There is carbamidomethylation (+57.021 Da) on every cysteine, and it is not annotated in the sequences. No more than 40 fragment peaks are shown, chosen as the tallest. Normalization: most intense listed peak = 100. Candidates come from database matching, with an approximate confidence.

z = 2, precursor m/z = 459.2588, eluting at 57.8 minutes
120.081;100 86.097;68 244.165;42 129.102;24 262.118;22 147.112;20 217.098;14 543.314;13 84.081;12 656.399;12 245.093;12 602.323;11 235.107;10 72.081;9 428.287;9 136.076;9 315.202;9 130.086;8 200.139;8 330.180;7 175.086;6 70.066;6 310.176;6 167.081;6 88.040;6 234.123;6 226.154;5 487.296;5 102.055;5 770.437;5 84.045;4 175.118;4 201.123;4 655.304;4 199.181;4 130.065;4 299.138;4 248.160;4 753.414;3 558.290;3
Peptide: FNIDLAPK (0.99)
Error: +1.3 ppm | Intensity explained: 75% | Species: Nasonia vitripennis
Matched peaks: [(120.081, "imm. F"), (86.097, "imm. L/I"), (244.165, "y2"), (129.102, "y1-H2O"), (262.118, "b2"), (147.112, "y1"), (543.314, "y5"), (84.081, "imm. K-NH3"), (656.399, "y6"), (245.093, "b2-NH3"), (428.287, "y4"), (315.202, "y3"), (130.086, "y1-NH3"), (70.066, "imm. P"), (88.040, "imm. D"), (234.123, "a2"), (226.154, "y2-H2O"), (770.437, "y7"), (753.414, "y7-NH3")]

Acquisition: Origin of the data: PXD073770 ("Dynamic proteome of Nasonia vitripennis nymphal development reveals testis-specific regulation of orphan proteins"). The sample was sourced from Nasonia vitripennis. Proteomic profiling of heads, legs and testes of Nasonia vitripennis males across four successive pupal stages (white, red-eyed white, bicolor, black nymph), with a focus on testis differentiation. Each tissue and stage was sampled as three independent pools of 64 wasps. The digestion used trypsin. Instrument for these spectra: Q Exactive HF.